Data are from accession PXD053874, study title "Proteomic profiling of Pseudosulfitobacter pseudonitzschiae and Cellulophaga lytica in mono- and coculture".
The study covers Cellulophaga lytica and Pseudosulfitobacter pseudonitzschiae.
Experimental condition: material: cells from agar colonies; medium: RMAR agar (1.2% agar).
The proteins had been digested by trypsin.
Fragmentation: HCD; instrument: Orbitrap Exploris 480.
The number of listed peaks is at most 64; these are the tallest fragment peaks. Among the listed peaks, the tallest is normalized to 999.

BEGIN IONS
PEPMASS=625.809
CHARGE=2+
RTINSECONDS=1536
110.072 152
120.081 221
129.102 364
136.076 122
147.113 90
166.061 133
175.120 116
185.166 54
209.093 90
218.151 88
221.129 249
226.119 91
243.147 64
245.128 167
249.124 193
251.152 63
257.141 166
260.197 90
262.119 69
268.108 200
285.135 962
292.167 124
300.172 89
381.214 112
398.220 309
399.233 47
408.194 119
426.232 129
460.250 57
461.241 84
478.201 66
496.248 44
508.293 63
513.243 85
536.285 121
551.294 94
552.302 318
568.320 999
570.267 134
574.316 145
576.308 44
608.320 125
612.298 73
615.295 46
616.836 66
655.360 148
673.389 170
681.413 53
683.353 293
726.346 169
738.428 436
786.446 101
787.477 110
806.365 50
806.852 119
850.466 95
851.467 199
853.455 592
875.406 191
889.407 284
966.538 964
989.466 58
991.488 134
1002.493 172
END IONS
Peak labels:
175.120  y1 +R
612.298  y4 +WHN
726.346  y5 +N
889.407  y6 +Y
1002.493  y7 +I
249.124  b2 +TF
221.129  a2
110.072  immonium H
120.081  immonium F
136.076  immonium Y
Interpretation: TFIYNWHNR
Match confidence: 0.99
Matched intensity: 15%; Measured neutral mass: 1249.603 Da
Apparently also in the isolation window: FHLDGIPPAQR (2+, m/z 625.84): b2 285.135, b3 398.220, y5 568.320, b5 570.267, b6 683.353, y7 738.428, y8 853.455, y9 966.538